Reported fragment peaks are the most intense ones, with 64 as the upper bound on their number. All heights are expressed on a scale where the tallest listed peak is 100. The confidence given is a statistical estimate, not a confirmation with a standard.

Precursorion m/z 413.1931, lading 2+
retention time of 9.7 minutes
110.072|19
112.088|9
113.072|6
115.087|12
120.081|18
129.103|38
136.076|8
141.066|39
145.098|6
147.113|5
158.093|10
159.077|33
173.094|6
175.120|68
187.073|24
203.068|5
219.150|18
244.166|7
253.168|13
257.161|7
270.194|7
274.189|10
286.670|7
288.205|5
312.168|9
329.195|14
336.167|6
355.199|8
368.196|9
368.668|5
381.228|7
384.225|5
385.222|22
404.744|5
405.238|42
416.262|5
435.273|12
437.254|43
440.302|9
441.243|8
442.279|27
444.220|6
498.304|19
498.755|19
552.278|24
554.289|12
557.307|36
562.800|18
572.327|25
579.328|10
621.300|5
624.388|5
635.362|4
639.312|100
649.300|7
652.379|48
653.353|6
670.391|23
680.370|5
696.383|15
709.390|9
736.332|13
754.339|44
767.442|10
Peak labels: y1 +R 175.120, y2 +V 274.189, y3 +Y 437.254, y4 +D 552.278, y5 +S 639.312, y6 +D 754.339, b2 +AD 187.073, y1-NH3 158.093, y2-NH3 257.161, y5-H2O 621.300, y6-H2O 736.332, y6-H2O 2+ 368.668, a2 159.077, R-NH3 immonium 112.088, Y immonium 136.076
Rank 1: ADSDYVR, probability 0.99
Modifications: none
Intensity explained: 37%
Backbone bonds with an ion: 6 of 6
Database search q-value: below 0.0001
Observed mass: 824.372 Da
Probable co-eluting peptide: IRDIPGR, charge 2, m/z 413.75; its peaks: b2 270.194, y3 329.195, b3 385.222, y4 442.279, b4 498.304, y5 557.307, b6 652.379

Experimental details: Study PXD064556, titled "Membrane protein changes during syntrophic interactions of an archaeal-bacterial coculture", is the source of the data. Species in the dataset: Nitratidesulfovibrio vulgaris str. Hildenborough and Methanococcus maripaludis S2. The enzyme used for digestion was trypsin. For these measurements the instrument was Orbitrap Exploris 480 and fragmentation was done by HCD.